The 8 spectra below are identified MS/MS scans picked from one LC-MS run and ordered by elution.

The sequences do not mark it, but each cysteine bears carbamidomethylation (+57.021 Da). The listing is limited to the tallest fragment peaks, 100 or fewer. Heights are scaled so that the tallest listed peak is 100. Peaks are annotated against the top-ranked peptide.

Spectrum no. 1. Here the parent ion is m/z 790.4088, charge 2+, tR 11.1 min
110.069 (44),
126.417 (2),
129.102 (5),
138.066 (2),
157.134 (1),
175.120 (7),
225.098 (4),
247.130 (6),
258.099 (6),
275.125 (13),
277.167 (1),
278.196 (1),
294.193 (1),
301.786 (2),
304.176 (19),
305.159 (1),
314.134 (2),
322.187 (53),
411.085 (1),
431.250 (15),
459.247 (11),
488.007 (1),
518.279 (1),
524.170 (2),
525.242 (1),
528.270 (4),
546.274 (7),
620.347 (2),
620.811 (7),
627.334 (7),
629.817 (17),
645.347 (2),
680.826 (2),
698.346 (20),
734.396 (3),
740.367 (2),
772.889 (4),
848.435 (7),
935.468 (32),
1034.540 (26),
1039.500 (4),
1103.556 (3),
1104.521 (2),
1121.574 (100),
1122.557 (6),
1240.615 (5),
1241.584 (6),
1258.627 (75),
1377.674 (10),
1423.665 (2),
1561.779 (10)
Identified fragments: 110.069: Imm-H, 157.134: a2, 175.120: y1, 225.098: internal HS, 247.130: internal HH-CO, 275.125: internal HH, 294.193: a3, 304.176: b3-H2O, 305.159: y2-NH3, 322.187: b3, 431.250: a4, 459.247: b4, 528.270: b5-H2O, 546.274: b5, 620.347: y5, 620.811: b12-H2O++, 627.334: b6-H2O, 629.817: b12++, 645.347: b6, 698.346: y12++, 734.396: y6, 848.435: y7, 935.468: y8, 1034.540: y9, 1103.556: y10-H2O, 1121.574: y10, 1240.615: b12-H2O, 1241.584: b12-NH3, 1258.627: b12, 1377.674: y12-H2O
Leading candidate: ALHHSVSNNGQIFR
Match confidence: 99%
Alternatives: -
Monoisotopic mass: 1578.8015 Da

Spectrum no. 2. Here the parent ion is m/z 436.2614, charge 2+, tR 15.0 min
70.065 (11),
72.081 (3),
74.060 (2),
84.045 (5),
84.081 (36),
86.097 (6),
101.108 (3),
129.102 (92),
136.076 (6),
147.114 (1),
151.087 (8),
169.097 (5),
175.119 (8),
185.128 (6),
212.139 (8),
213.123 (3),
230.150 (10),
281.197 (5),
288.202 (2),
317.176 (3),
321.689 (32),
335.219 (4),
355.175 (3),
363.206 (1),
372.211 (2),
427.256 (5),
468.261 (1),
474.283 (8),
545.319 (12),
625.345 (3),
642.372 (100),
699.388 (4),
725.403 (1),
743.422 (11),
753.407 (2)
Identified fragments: 70.065: Imm-P, 74.060: Imm-T, 84.081: Imm-K-NH3, 86.097: Imm-L/I, 101.108: a1, 169.097: internal PA, 175.119: y1, 212.139: b2-H2O, 213.123: b2-NH3, 230.150: b2, 288.202: y2, 321.689: y5++, 355.175: internal PAW, 363.206: y6-H2O++, 372.211: y6++, 427.256: precursor-H2O++, 468.261: internal PAWL, 474.283: y3, 545.319: y4, 625.345: y5-NH3, 642.372: y5, 725.403: y6-H2O, 743.422: y6
Leading candidate: KTPAWLR
Match confidence: 99%
Alternatives: -
Monoisotopic mass: 870.5076 Da

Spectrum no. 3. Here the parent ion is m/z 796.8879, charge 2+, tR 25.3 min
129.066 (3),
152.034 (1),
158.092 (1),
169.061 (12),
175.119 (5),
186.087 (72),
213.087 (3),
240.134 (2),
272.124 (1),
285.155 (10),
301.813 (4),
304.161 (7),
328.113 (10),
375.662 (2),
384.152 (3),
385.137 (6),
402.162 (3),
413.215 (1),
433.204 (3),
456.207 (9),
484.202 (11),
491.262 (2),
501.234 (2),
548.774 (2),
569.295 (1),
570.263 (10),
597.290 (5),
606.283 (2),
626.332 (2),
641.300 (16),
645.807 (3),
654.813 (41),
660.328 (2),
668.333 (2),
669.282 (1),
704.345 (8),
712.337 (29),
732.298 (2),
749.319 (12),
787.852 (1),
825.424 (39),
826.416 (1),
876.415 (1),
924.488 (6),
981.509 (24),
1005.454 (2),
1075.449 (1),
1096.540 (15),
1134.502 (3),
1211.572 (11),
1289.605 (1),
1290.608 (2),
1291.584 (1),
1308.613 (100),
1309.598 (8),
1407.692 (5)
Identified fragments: 158.092: a2, 169.061: b2-NH3, 175.119: y1, 186.087: b2, 213.087: internal PD, 272.124: internal DGV, 285.155: b3, 304.161: y2, 328.113: internal PDD, 385.137: internal PDDG, 413.215: y7++, 433.204: y3, 484.202: internal PDDGV, 491.262: y9++, 548.774: y10++, 570.263: y4, 597.290: internal PDDGVI, 606.283: y11++, 641.300: y5, 645.807: y12-H2O++, 654.813: y12++, 669.282: b7, 704.345: y13++, 712.337: y6, 825.424: y7, 924.488: y8, 981.509: y9, 1096.540: y10, 1211.572: y11, 1289.605: b13, 1290.608: y12-H2O, 1291.584: y12-NH3, 1308.613: y12, 1407.692: y13
Leading candidate: GQVPDDGVIAAHEER
Match confidence: 99%
Alternatives: -
Monoisotopic mass: 1591.7590 Da

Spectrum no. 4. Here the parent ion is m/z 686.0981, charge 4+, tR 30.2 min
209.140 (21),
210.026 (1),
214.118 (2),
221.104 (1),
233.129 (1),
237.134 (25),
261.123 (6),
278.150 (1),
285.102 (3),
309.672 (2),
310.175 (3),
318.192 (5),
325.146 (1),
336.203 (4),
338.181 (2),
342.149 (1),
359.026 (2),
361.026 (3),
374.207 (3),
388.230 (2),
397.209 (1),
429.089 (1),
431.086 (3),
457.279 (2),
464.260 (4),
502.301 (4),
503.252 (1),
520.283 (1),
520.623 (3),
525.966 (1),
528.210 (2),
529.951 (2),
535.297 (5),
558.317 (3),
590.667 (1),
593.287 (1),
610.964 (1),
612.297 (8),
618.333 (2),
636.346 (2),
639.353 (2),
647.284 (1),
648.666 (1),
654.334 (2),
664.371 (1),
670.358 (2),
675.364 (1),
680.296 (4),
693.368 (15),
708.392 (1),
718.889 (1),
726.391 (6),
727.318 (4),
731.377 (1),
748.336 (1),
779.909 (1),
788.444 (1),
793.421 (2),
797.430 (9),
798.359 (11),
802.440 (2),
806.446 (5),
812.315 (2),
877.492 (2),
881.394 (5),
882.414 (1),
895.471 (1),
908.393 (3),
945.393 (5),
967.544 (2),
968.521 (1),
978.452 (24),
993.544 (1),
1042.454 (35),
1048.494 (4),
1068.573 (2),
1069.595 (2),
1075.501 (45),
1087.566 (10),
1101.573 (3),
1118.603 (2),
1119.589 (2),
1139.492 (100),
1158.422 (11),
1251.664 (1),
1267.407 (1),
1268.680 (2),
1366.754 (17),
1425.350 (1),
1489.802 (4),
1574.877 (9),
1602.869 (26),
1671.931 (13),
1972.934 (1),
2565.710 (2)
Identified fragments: 209.140: a2, 233.129: internal PY-CO, 237.134: b2, 261.123: internal PY, 309.672: b6-H2O++, 310.175: y2, 318.192: b3-H2O, 336.203: b3, 338.181: b7-H2O++, 342.149: internal PPM[Oxidation], 374.207: internal PYI, 397.209: y3, 464.260: b4, 502.301: internal KPYI, 528.210: internal PPM[Oxidation]AD, 535.297: b5, 593.287: y15+++, 612.297: y5, 618.333: b6-H2O, 636.346: b6, 648.666: b18+++, 675.364: b7-H2O, 693.368: b7, 727.318: y6, 748.336: y13-NH3++, 788.444: b8-H2O, 793.421: b15-NH3++, 798.359: y7, 806.446: b8, 877.492: b9, 881.394: y8-CH4SO, 945.393: y8, 978.452: y9-CH4SO, 1042.454: y9, 1075.501: y10-CH4SO, 1101.573: b11, 1139.492: y10, 1489.802: b14, 1574.877: a15, 1602.869: b15
Leading candidate: HVVQATGIASHKPYIPPM[Oxidation]ADSQSYK
Match confidence: 99%
Alternatives: -
Monoisotopic mass: 2740.3643 Da

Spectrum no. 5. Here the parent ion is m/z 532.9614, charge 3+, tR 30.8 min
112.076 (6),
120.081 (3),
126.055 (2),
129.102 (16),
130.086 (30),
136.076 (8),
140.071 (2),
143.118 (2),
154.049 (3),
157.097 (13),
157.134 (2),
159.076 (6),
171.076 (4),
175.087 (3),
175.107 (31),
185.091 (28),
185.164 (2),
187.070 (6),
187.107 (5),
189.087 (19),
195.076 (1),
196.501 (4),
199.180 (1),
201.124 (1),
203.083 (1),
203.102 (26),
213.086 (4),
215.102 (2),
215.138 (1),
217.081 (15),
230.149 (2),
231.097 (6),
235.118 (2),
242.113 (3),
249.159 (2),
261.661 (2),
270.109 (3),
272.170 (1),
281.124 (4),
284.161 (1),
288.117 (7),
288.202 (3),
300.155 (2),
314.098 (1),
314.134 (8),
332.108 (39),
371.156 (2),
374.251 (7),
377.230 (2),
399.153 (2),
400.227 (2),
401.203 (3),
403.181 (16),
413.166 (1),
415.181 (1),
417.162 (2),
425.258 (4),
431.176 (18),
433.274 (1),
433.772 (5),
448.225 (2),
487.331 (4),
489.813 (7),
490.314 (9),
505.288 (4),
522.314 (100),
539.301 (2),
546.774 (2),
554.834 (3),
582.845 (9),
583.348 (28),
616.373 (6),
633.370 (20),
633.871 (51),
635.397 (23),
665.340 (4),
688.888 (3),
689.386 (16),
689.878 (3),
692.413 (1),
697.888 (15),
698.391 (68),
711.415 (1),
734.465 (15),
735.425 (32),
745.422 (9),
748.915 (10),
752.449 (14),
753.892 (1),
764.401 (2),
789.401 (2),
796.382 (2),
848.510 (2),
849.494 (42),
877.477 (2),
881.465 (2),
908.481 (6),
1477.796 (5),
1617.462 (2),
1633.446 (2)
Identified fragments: 175.107: a2, 185.091: b2-H2O, 203.102: b2, 270.109: internal ETG-H2O, 272.170: y2, 288.117: internal ETG, 300.155: internal GEI, 314.134: b3-H2O, 400.227: y3, 401.203: internal TGEI, 415.181: b4-H2O, 417.162: internal ETGE, 433.274: y7++, 489.813: y8++, 539.301: y4-NH3, 582.845: y10++, 633.370: y11++, 688.888: y12-H2O++, 689.386: y12-NH3++, 697.888: y12++, 735.425: y6-NH3, 752.449: y6, 848.510: y7-NH3, 1477.796: y13-H2O
Leading candidate: TTETGEIIPVRQPR
Match confidence: 99%
Alternatives: -
Monoisotopic mass: 1595.8631 Da
Further peaks fit a co-eluting peptide: SEDVIPHLR, 2+, precursor 533.29. Ions: 217.081: b2, 288.202: y2, 332.108: b3, 425.258: y3, 431.176: b4, 522.314: y4, 635.397: y5, 734.465: y6, 849.494: y7

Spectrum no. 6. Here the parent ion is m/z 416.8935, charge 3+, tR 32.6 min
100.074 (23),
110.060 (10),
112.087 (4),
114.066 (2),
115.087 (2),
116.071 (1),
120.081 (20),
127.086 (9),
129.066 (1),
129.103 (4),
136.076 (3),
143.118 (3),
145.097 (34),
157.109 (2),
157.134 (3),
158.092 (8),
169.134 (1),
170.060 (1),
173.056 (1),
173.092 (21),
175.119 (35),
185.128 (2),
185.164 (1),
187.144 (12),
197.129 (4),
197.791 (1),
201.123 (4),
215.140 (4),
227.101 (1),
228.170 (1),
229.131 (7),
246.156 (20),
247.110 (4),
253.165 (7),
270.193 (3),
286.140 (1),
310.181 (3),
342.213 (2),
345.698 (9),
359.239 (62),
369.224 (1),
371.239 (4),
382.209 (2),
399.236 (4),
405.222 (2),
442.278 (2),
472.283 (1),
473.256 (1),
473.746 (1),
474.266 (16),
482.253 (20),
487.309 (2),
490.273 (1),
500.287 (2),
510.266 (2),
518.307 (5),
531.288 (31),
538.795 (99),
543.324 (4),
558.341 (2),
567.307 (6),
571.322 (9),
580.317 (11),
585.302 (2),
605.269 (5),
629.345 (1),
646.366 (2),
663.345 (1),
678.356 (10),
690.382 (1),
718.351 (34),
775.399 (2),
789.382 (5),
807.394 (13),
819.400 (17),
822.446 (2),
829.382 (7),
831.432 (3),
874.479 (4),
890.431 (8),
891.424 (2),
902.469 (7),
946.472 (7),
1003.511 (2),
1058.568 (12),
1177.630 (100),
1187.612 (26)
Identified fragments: 112.087: Imm-R-NH3, 120.081: Imm-F, 145.097: a2, 157.109: y1-H2O, 157.134: internal LA-CO, 158.092: y1-NH3, 173.056: internal GD, 173.092: b2, 175.119: y1, 185.128: internal LA, 187.144: internal TI-CO, 197.129: internal TI-H2O, 215.140: internal TI, 229.131: y2-NH3, 246.156: y2, 270.193: internal IR, 286.140: internal GDL, 342.213: y3-NH3, 359.239: y3, 371.239: internal TIR, 399.236: internal IRE, 442.278: b4, 474.266: y4, 482.253: y8++, 531.288: y5, 538.795: y9++, 543.324: a5, 571.322: b5, 580.317: y10-H2O++, 678.356: y6, 789.382: y7-H2O, 807.394: y7, 890.431: b8, 946.472: y8-NH3, 1003.511: b9, 1058.568: y9-H2O, 1177.630: y10
Leading candidate: ATIREFGDLAR
Match confidence: 99%
Alternatives: -
Monoisotopic mass: 1247.6622 Da

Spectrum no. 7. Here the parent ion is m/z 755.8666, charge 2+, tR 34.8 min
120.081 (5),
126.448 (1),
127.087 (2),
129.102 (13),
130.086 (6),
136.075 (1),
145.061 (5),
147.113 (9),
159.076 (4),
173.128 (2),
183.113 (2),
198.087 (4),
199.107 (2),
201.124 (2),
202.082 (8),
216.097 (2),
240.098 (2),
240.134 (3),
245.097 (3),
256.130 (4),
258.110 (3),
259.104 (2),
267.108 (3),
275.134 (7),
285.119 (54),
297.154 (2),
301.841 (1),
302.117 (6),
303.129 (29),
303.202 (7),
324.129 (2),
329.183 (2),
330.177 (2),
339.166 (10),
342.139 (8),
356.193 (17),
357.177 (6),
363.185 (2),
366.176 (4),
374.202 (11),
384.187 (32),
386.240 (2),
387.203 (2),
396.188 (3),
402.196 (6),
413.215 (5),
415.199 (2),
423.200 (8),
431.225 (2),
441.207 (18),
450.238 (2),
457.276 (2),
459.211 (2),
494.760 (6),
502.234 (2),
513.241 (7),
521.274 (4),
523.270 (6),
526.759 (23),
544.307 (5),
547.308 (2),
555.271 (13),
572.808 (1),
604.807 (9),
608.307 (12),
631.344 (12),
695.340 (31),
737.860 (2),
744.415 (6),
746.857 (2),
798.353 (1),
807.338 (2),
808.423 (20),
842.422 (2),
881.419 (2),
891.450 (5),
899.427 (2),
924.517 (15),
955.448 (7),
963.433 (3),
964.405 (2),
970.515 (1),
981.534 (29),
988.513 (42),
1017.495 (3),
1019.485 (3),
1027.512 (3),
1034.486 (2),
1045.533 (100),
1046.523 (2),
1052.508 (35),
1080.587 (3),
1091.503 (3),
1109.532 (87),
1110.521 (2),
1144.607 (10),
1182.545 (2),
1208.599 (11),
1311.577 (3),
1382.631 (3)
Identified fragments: 129.102: y1-H2O, 130.086: y1-NH3, 136.075: Imm-Y, 147.113: y1, 183.113: b2-NH3, 329.183: b3, 363.185: y3, 547.308: y5, 746.857: precursor-H2O++, 1019.485: y9, 1182.545: y10, 1311.577: y11, 1382.631: y12
Leading candidate: KAEYDELDALSEK
Match confidence: 90%
Alternatives: -
Monoisotopic mass: 1509.7199 Da

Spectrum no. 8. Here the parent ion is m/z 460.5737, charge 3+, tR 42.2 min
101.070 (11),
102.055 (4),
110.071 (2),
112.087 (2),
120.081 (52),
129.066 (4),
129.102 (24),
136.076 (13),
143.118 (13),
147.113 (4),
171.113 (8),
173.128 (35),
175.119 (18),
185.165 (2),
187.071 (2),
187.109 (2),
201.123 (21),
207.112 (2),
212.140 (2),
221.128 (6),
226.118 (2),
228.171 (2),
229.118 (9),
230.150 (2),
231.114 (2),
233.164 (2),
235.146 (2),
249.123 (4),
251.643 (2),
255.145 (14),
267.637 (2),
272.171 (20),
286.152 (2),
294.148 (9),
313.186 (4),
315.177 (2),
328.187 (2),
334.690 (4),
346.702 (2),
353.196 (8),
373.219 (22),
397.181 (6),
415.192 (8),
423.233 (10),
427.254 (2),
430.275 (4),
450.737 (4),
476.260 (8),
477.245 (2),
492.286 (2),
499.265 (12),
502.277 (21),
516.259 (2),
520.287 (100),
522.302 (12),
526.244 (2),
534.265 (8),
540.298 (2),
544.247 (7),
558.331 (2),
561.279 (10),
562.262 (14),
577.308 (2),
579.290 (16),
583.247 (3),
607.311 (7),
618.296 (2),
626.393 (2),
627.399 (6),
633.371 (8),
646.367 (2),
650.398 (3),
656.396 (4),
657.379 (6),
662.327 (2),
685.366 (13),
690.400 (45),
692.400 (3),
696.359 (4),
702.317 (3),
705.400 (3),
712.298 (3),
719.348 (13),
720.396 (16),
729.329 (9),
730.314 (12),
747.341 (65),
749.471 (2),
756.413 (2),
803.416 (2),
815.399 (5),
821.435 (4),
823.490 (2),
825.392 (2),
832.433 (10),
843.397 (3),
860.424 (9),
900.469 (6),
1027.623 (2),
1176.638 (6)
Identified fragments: 101.070: Imm-Q, 102.055: a1, 112.087: Imm-R-NH3, 120.081: Imm-F, 143.118: internal GL-CO, 171.113: internal GL, 175.119: y1, 221.128: internal FT-CO, 231.114: internal FT-H2O, 249.123: internal FT, 251.643: y4-H2O++, 255.145: y2-NH3, 272.171: y2, 286.152: b2, 373.219: y3, 397.181: b3-H2O, 415.192: b3, 502.277: y4-H2O, 520.287: y4, 534.265: a4, 544.247: b4-H2O, 561.279: internal REFQ, 562.262: b4, 633.371: y5, 719.348: a6, 729.329: b6-H2O, 730.314: b6-NH3, 747.341: b6, 832.433: a7, 843.397: b7-NH3, 860.424: b7
Leading candidate: EREFQGLFTPR
Match confidence: 99%
Alternatives: -
Monoisotopic mass: 1378.6993 Da

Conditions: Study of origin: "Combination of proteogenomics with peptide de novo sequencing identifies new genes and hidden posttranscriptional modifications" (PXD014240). Sample origin: Sordaria macrospora. The sample: strain: R19027 (wild type); genotype: wild type; genome: PRJNA391581; material: mycelium; time: 7 days; medium: BMM liquid medium; method: trypsin digestion, pH 8. The digestion used trypsin.